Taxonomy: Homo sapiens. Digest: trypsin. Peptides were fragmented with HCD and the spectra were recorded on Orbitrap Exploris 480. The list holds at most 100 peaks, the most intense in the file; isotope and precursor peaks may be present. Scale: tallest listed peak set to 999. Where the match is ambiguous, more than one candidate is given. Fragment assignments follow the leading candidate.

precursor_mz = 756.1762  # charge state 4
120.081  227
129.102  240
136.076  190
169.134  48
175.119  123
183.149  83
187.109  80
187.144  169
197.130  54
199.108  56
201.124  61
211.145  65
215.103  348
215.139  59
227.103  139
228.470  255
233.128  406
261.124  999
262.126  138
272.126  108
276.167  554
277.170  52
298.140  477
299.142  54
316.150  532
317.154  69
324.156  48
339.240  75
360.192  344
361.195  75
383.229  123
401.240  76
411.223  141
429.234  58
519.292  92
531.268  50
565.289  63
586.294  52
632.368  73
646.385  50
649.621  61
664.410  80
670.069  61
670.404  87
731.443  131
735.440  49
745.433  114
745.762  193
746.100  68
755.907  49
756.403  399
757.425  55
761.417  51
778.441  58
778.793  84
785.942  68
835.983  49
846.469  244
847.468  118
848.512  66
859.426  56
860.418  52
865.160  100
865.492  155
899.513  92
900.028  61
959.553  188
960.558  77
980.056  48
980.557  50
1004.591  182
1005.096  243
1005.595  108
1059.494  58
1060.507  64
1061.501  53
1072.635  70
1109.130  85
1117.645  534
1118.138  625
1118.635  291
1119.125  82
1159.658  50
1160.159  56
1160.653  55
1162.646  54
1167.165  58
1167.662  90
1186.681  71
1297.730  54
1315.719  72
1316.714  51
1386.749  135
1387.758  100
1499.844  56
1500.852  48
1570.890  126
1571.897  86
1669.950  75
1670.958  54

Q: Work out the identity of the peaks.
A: y1 +R 175.12, y2 +T 276.17, y4 +KD 519.29, y5 +I 632.37, y6 +V 731.44, y7 +D 846.47, y8 +L 959.55, y9 +L 1072.64, y10 +N 1186.68, y11 +E 1315.72, y12 +A 1386.75, y13 +I 1499.84, y14 +A 1570.89, y14(2+) 785.94, y15 +V 1669.95, y16(2+) +K 899.51, y18(2+) +PI 1004.59, y18(3+) 670.07, y20(2+) +PE 1117.65, y20(3+) 745.43, y21(2+) +V 1167.17, y21(3+) 778.44, y23(3+) +PY 865.16, b2 +VD 215.10, b3 +T 316.15, b4 +L 429.23, y11-H2O 1297.73, y20-NH3(2+) 1109.13, b3-H2O 298.14, b4-H2O 411.22, a2 187.11, a4 401.24, internal VP-CO 169.13, internal LP-CO 183.15, internal TL-CO 187.14, internal VP 197.13, internal PE-CO 199.11, internal LP 211.15, internal TL 215.14, internal PE 227.10, internal PY-CO 233.13, internal PY 261.12, internal PEP 324.16, internal PIK 339.24, internal PYV 360.19, immonium Y 136.08, internal PY iso1 262.13, y2 iso1 277.17, b3-H2O iso1 299.14, b3 iso1 317.15, internal PYV iso1 361.20, y18(3+) iso1 670.40, y20(3+) iso1 745.76, y20(3+) iso2 746.10, y7 iso1 847.47, y23(3+) iso1 865.49, y8 iso1 960.56, y18(2+) iso1 1005.10, y18(2+) iso2 1005.60, y20(2+) iso1 1118.14, y20(2+) iso2 1118.64, y21(2+) iso1 1167.66, y11 iso1 1316.71, y12 iso1 1387.76, y13 iso1 1500.85, y14 iso1 1571.90, y15 iso1 1670.96

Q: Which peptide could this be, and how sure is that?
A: VDTLPYVPEPIKVAIAENLLDVIKDTR [99%]

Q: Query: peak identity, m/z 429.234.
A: m/z 429.234 = b4; the first 4 residues (VDTL), charge 1+.

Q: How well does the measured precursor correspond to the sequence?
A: Using the theoretical m/z of 756.1772, one obtains an error of -1.4 ppm.